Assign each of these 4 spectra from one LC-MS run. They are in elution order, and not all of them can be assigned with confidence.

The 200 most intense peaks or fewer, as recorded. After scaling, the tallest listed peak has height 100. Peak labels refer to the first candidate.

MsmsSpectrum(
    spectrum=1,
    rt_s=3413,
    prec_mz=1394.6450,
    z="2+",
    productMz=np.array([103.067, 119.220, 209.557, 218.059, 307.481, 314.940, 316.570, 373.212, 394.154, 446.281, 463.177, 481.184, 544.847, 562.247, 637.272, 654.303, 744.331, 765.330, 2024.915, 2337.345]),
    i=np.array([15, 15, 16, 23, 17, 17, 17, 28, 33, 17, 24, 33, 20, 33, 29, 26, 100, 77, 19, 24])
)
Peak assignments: y3 373.212, b3 394.154, b4-H2O 463.177, b4 481.184, b5-H2O 562.247, b6 637.272, y6 744.331, b7 765.330
Leading candidate: C[Pyro-carbamidomethyl]LHSVGQPLTGQGEPVSQWPC[Carbamidomethyl]NPEK [40%]

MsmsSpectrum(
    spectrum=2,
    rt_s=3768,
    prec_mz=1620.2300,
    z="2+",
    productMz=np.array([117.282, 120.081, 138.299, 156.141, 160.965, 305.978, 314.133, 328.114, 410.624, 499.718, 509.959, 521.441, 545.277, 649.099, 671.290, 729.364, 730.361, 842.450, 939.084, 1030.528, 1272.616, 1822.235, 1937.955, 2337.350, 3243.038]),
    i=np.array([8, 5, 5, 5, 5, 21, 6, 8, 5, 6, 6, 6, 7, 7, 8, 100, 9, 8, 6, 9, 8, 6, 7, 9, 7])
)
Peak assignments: imm F 120.081, b3 314.133, internal PDD 328.114, y4 545.277, b6-H2O 671.290, y6 729.364, y6 M+1 730.361, y7 842.450, y9 1030.528, y11 1272.616
Leading candidate: TPDDFLNSVDEMDTGDTINQSTLPSQQNR as its M+1 isotope [55%]

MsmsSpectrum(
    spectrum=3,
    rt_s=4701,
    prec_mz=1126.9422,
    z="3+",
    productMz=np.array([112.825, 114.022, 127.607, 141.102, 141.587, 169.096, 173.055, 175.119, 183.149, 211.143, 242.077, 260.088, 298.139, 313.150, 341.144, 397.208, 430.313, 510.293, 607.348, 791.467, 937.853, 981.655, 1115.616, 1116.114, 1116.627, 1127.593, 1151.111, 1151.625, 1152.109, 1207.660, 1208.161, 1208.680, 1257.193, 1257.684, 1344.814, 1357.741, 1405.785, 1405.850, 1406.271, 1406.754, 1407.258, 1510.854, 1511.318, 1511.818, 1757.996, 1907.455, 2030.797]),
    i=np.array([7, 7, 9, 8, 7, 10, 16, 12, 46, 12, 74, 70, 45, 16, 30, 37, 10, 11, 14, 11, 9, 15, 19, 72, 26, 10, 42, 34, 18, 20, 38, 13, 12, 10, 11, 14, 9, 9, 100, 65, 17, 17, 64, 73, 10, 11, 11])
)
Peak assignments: b2 173.055, y1 175.119, b3-H2O 242.077, b3 260.088, internal PAE 298.139, internal TNP 313.150, b4-H2O 341.144, internal PAEV 397.208, y3 430.313, internal PAEVL 510.293, internal PLPAEV 607.348, y8 981.655, y21^2+ 1115.616, y22^2+ 1151.111, y23^2+ 1207.660, y23^2+ M+1 1208.161, y24^2+ 1257.193, y24^2+ M+1 1257.684, y27^2+ 1405.785, y29^2+ 1510.854
Leading candidate: DGSVPLPAEVLAGGC[Carbamidomethyl]AGGSQVIFTNPLEIVK[Methyl]IR [30%]; DGSVPLPAEVLAGGC[Carbamidomethyl]AGGSQVIFTNPLE[Methyl]IVKIR [5%]
The doubt is over which residue is modified.

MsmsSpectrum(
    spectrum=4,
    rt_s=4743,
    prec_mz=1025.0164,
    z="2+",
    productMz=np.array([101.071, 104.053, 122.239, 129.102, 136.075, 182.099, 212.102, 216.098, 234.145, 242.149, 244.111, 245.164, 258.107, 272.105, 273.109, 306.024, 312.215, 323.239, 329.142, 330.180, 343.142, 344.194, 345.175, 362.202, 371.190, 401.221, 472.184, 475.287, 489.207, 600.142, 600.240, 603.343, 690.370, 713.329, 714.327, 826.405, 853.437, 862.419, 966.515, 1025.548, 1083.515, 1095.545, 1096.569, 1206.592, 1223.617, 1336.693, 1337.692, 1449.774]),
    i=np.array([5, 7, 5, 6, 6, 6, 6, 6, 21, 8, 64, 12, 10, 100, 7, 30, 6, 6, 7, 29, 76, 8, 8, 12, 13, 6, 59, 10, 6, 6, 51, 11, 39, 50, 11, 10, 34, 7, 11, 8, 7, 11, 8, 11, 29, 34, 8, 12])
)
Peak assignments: imm Q 101.071, imm M 104.053, y1-H2O 129.102, imm Y 136.075, internal SQ 216.098, y2 234.145, internal QI 242.149, a2 244.111, internal EQ 258.107, b2 272.105, b2 M+1 273.109, internal AEQ 329.142, b3 343.142, y3-H2O 344.194, y3-NH3 345.175, y3 362.202, internal EQI 371.190, b4 472.184, y4 475.287, b5 600.240, y5 603.343, y6 690.370, b6 713.329, b6 M+1 714.327, b7 826.405, y7 853.437, y8 966.515, b9 1083.515, y9 1095.545, y10-NH3 1206.592, y10 1223.617, y11 1336.693, y11 M+1 1337.692, y12 1449.774
Leading candidate: [Delta:H(2)C(2)]-NMAEQIIQEIYSQIQSK [90%]
Modified residues: an acetaldehyde adduct on the N-terminus
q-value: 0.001
Taxon: Homo sapiens

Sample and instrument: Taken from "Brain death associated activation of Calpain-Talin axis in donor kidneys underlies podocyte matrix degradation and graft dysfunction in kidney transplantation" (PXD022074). This sample is of Homo sapiens origin. Experimental condition: run type: fraction series; material: kidney cortex biopsy, pooled; fraction: gel slice 11. Proteins were digested with trypsin. Instrument | Q Exactive HF.